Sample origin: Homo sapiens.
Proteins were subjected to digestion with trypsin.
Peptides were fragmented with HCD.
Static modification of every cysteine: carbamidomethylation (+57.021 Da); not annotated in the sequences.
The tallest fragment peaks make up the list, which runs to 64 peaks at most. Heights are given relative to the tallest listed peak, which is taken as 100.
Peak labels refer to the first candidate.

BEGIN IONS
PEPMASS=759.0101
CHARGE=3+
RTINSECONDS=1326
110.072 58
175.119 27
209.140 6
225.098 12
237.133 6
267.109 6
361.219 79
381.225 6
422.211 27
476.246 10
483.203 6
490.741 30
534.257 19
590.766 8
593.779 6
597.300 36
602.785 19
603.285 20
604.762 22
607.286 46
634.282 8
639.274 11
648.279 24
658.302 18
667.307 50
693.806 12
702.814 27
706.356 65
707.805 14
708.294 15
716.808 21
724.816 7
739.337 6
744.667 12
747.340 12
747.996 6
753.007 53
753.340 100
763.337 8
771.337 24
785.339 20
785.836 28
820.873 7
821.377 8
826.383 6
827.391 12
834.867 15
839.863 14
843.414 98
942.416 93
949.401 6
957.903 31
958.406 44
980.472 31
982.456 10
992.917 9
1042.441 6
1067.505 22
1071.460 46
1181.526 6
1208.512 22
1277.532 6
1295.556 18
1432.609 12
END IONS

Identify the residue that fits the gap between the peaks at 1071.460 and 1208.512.
Between the peaks lies a gap of 137.052, matching histidine (H), for which the residue mass is 137.059.

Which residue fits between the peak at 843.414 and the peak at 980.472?
The step is 137.058; histidine (H) has residue mass 137.059 and matches it.

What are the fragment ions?
175.119,y1 +R
361.219,y3 +SV
476.246,y4 +D
607.286,y5 +M
706.356,y6 +V
843.414,y7 +H
422.211,y7++
980.472,y8 +H
490.741,y8++
1067.505,y9 +S
534.257,y9++
602.785,y10++ +H
667.307,y11++ +E
724.816,y12++ +D
839.863,y14++ +TE
381.225,b3 +[-17.0265]-QLR
597.300,b5 +TD
827.391,b7 +TE
942.416,b8 +D
1071.460,b9 +E
1208.512,b10 +H
604.762,b10++
1295.556,b11 +S
648.279,b11++
1432.609,b12 +H
716.808,b12++
785.339,b13++ +H
834.867,b14++ +V
957.903,b16++ +MD
826.383,y7-NH3
593.779,y10-H2O++
658.302,y11-H2O++
1277.532,b11-H2O
639.274,b11-H2O++
707.805,b12-H2O++
708.294,b12-NH3++
949.401,b16-NH3++
992.917,b17-NH3++
1042.441,b18-NH3++
753.007,precursor-H2O+++
753.340,precursor-NH3+++
209.140,internal HV-CO
225.098,internal HS
237.133,internal HV
267.109,internal EH
483.203,internal HVMD
110.072,imm(H)
603.285,y10++ isotope
785.836,b13++ isotope
958.406,b16++ isotope

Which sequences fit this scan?
1. [-17.0265]-QLRTDTEDEHSHHVMDSVR (very strong)

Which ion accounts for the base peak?
The annotation at m/z 753.340 is precursor-NH3+++, which stands for the whole peptide after loss of ammonia.